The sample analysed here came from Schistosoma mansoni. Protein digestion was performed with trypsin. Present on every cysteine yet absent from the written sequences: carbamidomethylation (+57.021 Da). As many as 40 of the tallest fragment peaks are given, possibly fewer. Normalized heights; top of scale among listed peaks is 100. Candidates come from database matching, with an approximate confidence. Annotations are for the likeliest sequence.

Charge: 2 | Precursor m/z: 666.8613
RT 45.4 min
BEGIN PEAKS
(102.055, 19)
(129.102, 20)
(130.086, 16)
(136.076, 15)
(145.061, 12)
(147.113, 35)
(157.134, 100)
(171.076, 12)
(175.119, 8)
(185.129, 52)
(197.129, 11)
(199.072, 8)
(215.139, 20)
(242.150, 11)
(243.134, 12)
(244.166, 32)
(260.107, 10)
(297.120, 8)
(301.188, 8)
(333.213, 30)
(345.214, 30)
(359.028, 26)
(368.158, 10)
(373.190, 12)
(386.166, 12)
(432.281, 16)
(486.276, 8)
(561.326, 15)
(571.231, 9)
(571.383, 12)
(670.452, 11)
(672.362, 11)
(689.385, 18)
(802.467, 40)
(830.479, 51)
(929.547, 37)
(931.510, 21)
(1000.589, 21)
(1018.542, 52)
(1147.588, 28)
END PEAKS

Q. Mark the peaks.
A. 147.113 = y1 +K; 244.166 = y2 +P; 345.214 = y3 +T; 571.383 = y5 +LI; 670.452 = y6 +V; 830.479 = y7 +C; 929.547 = y8 +V; 1000.589 = y9 +A; 145.061 = b2 +SG; 129.102 = y1-H2O; 130.086 = y1-NH3; 386.166 = b5-H2O; 373.190 = int CVL; 486.276 = int CVLI

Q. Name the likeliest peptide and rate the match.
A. SGSTAVCVLITPK [secure]